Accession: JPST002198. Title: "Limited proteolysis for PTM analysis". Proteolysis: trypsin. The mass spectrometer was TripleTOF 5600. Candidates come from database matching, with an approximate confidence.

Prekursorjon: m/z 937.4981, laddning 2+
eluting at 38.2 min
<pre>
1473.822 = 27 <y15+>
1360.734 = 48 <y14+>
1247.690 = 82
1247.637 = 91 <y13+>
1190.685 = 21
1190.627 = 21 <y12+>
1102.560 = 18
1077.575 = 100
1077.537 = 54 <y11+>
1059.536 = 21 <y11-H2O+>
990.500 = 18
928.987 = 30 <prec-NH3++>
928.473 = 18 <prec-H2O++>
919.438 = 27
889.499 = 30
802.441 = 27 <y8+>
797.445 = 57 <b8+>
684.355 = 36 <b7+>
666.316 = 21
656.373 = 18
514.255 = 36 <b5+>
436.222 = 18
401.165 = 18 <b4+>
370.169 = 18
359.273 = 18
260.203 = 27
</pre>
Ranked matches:
1) EGDVLLGISTSGNSANVIK, 0.90
PTMs: none
Chemical formula: C79H136N22O30
Bonds covered: 6 of 18
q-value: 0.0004
Neutral mass: 1872.982 Da